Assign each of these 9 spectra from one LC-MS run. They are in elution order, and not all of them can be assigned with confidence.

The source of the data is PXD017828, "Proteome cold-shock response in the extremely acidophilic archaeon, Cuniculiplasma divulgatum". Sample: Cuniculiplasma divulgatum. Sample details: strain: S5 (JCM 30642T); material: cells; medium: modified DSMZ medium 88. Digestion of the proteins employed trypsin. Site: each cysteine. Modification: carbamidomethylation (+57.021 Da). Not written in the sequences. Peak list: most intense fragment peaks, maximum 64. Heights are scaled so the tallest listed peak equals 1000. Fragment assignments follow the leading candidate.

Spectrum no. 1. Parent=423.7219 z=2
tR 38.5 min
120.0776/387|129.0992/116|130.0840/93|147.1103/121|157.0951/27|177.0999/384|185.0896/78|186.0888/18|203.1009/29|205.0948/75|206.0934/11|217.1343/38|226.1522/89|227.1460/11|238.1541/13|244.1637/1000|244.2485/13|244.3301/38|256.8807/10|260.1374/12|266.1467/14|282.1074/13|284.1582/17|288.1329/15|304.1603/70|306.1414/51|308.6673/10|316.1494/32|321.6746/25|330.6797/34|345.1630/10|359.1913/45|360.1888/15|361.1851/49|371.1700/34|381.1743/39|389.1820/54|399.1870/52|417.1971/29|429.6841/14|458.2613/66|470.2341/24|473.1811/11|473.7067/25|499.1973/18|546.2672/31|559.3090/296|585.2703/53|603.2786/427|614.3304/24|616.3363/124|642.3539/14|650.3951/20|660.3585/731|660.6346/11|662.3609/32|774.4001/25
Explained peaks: 147.1103 -> y1, 244.1637 -> y2, 359.1913 -> y3, 458.2613 -> y4, 559.3090 -> y5, 642.3539 -> y6, 321.6746 -> y6++, 205.0948 -> b2, 288.1329 -> b3, 389.1820 -> b4, 603.2786 -> b6, 130.0840 -> y1-NH3, 226.1522 -> y2-H2O, 371.1700 -> b4-H2O, 470.2341 -> b5-H2O, 585.2703 -> b6-H2O, 177.0999 -> a2, 260.1374 -> a3, 361.1851 -> a4, 157.0951 -> internal-T(-18.01)T-CO, 185.0896 -> internal-T(-18.01)T, 266.1467 -> internal-T(-18.01)TV-H2O, 284.1582 -> internal-T(-18.01)TV, 316.1494 -> internal-TVD, 399.1870 -> internal-T(-18.01)TVD
Top hit: GFT(-18.01)TVDPK
ID confidence: very weak

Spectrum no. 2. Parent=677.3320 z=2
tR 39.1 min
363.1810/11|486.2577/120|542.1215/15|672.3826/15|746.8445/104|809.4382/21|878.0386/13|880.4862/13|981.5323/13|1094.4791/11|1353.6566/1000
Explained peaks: 672.3826 -> y6, 809.4382 -> y7, 880.4862 -> y8, 981.5323 -> y9, 1094.4791 -> b11, 1353.6566 -> precursor
Top hit: ADGETAHAFGHLK
ID confidence: strong

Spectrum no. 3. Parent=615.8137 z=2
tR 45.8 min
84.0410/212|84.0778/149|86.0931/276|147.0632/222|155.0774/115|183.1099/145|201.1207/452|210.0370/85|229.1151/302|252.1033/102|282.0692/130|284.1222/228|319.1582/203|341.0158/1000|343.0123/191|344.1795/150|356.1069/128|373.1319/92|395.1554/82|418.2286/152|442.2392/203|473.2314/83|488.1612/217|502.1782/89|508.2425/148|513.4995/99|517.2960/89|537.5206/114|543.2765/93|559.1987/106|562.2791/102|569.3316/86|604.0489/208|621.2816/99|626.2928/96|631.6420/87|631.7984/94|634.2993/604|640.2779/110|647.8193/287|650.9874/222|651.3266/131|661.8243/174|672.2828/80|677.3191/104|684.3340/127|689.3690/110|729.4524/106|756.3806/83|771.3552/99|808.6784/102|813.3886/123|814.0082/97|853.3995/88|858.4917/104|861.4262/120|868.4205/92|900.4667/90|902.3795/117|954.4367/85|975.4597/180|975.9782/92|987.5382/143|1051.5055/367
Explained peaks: 319.1582 -> y3, 418.2286 -> y4, 517.2960 -> y5, 729.4524 -> y7, 858.4917 -> y8, 987.5382 -> y9, 373.1319 -> b3, 502.1782 -> b4, 813.3886 -> b7, 356.1069 -> b3-NH3
Top hit: DQEEVLVVN(+0.98)GK
ID confidence: moderate

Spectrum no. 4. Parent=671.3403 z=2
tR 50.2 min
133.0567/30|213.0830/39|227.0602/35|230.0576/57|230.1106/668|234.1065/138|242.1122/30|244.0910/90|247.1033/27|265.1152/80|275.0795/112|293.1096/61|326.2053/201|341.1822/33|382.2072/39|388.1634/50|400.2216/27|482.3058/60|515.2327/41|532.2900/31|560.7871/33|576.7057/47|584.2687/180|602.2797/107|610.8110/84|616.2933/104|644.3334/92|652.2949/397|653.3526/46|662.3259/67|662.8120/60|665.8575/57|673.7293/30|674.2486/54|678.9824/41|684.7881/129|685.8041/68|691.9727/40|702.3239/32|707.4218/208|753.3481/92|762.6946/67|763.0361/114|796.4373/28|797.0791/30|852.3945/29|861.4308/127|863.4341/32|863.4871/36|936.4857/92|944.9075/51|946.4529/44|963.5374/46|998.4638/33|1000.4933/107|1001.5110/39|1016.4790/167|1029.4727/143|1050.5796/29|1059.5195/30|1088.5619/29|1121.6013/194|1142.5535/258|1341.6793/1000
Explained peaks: 326.2053 -> y3, 482.3058 -> y4, 707.4218 -> y6, 936.4857 -> y8, 293.1096 -> b2, 1016.4790 -> b8, 998.4638 -> b8-H2O, 265.1152 -> a2, 662.3259 -> precursor-H2O++, 1341.6793 -> precursor
Top hit: EYLDNPQRPPL
ID confidence: moderate

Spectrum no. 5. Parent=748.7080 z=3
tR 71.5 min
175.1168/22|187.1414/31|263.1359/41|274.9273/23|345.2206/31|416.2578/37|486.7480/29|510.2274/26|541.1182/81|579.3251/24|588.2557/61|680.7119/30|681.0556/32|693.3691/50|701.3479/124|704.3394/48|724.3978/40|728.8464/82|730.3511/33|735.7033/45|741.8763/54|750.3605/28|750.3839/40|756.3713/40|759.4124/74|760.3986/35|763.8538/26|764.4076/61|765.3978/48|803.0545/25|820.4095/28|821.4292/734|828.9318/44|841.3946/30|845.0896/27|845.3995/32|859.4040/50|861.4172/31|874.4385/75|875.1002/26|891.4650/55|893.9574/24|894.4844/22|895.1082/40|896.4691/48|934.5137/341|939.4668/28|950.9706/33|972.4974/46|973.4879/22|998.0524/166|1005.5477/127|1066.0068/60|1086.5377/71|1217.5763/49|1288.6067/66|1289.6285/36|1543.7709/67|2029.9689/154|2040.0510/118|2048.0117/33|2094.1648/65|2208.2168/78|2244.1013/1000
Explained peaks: nothing assigned
Top hit: unassigned

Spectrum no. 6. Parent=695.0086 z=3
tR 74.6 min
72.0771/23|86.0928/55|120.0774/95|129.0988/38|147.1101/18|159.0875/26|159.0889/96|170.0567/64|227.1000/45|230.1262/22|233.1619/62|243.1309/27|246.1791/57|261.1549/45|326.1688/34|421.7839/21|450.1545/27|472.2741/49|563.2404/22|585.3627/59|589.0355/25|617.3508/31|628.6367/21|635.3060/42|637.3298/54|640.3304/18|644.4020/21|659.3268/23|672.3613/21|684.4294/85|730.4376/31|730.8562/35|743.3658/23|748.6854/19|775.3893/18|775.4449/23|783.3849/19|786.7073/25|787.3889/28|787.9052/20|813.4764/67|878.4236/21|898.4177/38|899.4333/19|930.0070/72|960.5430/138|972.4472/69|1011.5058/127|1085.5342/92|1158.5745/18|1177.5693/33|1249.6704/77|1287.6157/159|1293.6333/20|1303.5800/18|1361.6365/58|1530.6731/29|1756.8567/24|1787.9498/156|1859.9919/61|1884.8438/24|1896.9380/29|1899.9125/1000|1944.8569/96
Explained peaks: 147.1101 -> y1, 246.1791 -> y2, 472.2741 -> y4, 585.3627 -> y5, 684.4294 -> y6, 1896.9380 -> y16, 972.4472 -> b8, 1085.5342 -> b9, 230.1262 -> a2, 159.0889 -> immonium W
Top hit: WADNLDKEIFEVIPEVK with a potassium ion in place of a proton (+37.956 Da); the site is not settled
ID confidence: weak

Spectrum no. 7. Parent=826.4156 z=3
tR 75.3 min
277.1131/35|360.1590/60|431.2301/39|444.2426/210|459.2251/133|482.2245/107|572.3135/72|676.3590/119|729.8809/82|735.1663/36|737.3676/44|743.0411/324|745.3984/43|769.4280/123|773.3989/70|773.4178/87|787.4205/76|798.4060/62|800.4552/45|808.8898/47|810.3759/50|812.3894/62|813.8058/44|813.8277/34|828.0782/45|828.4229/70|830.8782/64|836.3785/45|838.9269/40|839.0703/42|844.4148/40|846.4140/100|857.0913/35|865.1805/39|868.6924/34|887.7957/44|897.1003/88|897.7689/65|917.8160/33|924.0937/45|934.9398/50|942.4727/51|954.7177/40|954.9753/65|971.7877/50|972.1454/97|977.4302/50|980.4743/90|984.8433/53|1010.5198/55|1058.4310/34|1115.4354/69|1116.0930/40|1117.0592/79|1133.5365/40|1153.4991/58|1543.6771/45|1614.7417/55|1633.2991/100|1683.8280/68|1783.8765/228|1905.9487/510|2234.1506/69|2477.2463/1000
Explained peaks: nothing assigned
Top hit: not identified

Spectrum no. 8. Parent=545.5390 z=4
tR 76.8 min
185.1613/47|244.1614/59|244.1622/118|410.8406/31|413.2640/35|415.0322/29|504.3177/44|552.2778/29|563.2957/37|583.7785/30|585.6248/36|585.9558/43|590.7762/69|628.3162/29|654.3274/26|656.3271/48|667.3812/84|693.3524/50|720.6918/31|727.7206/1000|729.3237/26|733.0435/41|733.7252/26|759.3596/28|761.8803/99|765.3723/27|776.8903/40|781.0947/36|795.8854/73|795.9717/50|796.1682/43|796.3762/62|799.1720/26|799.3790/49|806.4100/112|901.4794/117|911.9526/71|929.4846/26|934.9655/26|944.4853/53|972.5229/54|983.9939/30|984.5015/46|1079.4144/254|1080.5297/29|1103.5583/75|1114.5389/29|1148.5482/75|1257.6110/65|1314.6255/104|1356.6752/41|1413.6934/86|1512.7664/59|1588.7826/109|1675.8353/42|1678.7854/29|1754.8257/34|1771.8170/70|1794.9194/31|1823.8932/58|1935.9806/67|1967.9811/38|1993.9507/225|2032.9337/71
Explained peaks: nothing assigned
Top hit: none found

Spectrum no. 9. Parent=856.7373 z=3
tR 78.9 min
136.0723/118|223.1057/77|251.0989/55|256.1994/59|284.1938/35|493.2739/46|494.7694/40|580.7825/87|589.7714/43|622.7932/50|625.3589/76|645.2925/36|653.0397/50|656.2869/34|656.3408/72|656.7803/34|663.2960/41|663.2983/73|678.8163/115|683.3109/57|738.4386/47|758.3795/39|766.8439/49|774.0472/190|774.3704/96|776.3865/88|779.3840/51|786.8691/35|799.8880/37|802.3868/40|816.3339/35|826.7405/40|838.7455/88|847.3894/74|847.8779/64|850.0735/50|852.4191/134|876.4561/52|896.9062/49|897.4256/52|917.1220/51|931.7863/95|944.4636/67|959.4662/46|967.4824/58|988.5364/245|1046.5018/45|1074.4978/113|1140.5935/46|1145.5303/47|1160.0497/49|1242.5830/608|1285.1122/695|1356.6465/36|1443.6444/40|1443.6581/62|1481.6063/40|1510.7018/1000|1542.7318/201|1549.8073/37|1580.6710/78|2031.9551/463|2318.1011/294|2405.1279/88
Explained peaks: nothing assigned
Top hit: no confident match